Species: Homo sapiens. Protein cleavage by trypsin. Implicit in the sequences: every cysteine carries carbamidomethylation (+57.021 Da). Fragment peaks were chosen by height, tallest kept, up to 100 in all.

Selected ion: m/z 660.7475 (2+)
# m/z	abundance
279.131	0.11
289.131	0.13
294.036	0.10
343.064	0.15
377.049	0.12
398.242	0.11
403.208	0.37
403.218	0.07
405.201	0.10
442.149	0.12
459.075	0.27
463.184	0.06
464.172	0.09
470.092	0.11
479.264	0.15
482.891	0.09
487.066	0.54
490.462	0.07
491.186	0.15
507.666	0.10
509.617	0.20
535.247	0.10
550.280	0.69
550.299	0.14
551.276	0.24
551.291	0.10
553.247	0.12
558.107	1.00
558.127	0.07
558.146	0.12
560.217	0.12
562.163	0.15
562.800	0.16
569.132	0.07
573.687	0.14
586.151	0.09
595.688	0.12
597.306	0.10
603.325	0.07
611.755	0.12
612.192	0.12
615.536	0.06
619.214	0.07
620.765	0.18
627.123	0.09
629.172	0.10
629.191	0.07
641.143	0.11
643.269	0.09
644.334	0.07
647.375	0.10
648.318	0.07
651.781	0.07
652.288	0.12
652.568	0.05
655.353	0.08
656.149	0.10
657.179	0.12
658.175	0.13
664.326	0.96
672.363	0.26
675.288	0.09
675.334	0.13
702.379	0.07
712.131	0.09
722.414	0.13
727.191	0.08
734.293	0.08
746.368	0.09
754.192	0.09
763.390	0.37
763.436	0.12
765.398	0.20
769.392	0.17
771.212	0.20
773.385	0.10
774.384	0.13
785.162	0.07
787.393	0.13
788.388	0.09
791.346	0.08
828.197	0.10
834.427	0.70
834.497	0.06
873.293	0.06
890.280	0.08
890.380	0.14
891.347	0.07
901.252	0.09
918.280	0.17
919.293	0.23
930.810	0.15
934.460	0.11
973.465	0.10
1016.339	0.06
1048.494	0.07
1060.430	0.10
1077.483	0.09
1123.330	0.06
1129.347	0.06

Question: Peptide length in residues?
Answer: Its length is 9 residues.

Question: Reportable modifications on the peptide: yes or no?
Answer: Modified: yes (phosphorylation on Y1 and phosphorylation on Y2).

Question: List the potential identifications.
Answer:
1) Y[Phospho]Y[Phospho]AVNFPMR | confident

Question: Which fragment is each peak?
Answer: y2-NH3 (289.131), y3 (403.208), a2 (459.075), b2 (487.066), y4 (550.280), b3 (558.107), prec-H3PO4(2+) (611.755), a4 (629.172), b4 (657.179), y5 (664.326), y6-NH3 (746.368), b5-NH3 (754.192), y6 (763.390), b5 (771.212), y7 (834.427), b6-NH3 (901.252), b6 (918.280), y8-NH3 (1060.430), b8-NH3 (1129.347)